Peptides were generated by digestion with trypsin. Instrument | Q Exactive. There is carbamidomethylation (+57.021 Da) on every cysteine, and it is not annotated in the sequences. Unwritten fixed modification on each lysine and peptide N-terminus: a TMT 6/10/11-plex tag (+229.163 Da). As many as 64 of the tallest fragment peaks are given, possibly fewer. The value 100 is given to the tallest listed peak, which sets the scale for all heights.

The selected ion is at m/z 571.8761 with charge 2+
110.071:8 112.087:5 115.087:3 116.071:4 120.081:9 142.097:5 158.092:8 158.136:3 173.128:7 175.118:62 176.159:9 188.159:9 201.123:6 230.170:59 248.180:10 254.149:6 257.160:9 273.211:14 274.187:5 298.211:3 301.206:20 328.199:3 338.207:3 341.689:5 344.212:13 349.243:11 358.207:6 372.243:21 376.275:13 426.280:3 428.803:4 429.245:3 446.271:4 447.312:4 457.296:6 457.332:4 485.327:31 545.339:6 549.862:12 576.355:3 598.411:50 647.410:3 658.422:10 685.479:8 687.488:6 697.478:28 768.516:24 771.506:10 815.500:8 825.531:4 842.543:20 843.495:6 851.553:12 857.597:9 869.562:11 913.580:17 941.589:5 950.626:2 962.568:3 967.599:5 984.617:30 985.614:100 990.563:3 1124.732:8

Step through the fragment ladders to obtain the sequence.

Precursor record: m/z 571.8761 | charge 2+ | neutral mass 1141.738 Da.

Series: y; read from: C-terminus; start: water plus a proton (19.018):
y1 175.118: +156.100 = R
y2 274.187: +99.069 = V
y4 446.271: +172.084 = perhaps A + T (order unknown)
y5 545.339: +99.068 = V
y6 658.422: +113.083 = L/I
y7 771.506: +113.084 = L/I
y8 842.543: +71.037 = A
MH+ - last y ion: 300.20 = A with the terminal +229.16

b series read N-terminus first; origin at a proton (1.007):
b1 301.206: +300.199 = A with the terminal +229.16
b2 372.243: +71.037 = A
b3 485.327: +113.084 = L/I
b4 598.411: +113.084 = L/I
b5 697.478: +99.067 = V
b6 768.516: +71.038 = A
b7 869.562: +101.046 = T
The gap from the last b ion to the whole peptide (MH+, less water) is 255.17, which corresponds to perhaps R + V (order unknown)

Match: AAIIVATVR, calculated mass 1141.739 Da. The mass differences alone cannot distinguish L from I.

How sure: 99%
Peak identities: y1 +R = 175.118, y2 +V = 274.187, y4 +AT = 446.271, y5 +V = 545.339, y6 +I = 658.422, y7 +I = 771.506, y8 +A = 842.543, b1 +A = 301.206, b2 +A = 372.243, b3 +I = 485.327, b4 +I = 598.411, b5 +V = 697.478, b6 +A = 768.516, b7 +T = 869.562, y1-NH3 = 158.092, y2-NH3 = 257.160, y3-NH3 = 358.207, y4-NH3 = 429.245, b7-H2O = 851.553, b8-H2O = 950.626, a1 = 273.211, a3 = 457.332, int TV-CO = 173.128, int TV = 201.123, int AII = 298.211, immonium R-NH3 = 112.087, tag ion = 230.170